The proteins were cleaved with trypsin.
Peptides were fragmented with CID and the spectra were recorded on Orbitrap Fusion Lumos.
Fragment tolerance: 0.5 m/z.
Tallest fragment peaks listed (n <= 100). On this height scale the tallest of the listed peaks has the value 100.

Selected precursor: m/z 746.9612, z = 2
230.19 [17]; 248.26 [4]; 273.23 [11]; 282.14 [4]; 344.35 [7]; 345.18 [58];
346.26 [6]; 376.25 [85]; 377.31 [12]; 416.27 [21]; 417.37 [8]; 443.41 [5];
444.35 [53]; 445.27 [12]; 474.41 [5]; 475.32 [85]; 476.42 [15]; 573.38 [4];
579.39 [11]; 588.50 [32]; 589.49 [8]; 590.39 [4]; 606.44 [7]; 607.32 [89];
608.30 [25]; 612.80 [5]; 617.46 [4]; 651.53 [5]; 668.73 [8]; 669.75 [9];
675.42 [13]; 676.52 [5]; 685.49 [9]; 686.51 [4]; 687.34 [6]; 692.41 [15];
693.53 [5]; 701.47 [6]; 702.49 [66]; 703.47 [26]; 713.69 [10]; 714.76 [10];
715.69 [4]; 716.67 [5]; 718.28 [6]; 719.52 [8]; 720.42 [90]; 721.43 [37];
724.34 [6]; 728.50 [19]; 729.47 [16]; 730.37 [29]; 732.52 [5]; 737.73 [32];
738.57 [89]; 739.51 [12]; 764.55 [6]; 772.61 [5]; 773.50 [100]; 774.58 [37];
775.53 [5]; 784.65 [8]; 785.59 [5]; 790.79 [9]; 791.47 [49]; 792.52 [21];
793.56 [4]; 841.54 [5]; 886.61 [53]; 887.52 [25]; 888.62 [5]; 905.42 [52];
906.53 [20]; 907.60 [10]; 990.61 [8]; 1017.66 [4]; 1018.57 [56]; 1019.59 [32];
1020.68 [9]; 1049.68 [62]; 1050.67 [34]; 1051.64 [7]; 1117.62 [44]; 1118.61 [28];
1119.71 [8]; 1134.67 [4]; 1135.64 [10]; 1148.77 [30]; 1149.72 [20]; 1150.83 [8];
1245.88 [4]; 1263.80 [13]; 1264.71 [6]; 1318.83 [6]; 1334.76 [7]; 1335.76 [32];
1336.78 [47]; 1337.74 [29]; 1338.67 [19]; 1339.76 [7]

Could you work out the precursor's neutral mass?
A neutral mass of 1491.908 Da follows from (m/z − 1.00728) × 2.

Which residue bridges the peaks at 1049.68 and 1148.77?
The gap is 99.09, which matches valine (V), residue mass 99.07.

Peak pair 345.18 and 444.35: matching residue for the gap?
The peaks are 99.17 apart, matching valine (V) with residue mass 99.07.

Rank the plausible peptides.
(tmt)-DVYIANIVK(tmt)
Chance of being right: 99%
Other contenders: none

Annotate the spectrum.
345.18 → b1
376.25 → y1
377.31 → y1 isotope
416.27 → a2
444.35 → b2
445.27 → b2 isotope
475.32 → y2
476.42 → y2 isotope
579.39 → a3
588.50 → y3
589.49 → y3 isotope
607.32 → b3
608.30 → b3 isotope
685.49 → y4-NH3
686.51 → y4-NH3 isotope
692.41 → a4
702.49 → y4
703.47 → y4 isotope
720.42 → b4
721.43 → b4 isotope
737.73 → p-H2O^2
773.50 → y5
774.58 → y5 isotope
791.47 → b5
792.52 → b5 isotope
886.61 → y6
905.42 → b6
906.53 → b6 isotope
990.61 → a7
1018.57 → b7
1019.59 → b7 isotope
1049.68 → y7
1050.67 → y7 isotope
1117.62 → b8
1118.61 → b8 isotope
1148.77 → y8
1149.72 → y8 isotope

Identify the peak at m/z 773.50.
m/z 773.50 is labelled y5, which refers to the last 5 residues (ANIVK), charge 1+.

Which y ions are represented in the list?
y1, y2, y3, y4, y5, y6, y7 and y8.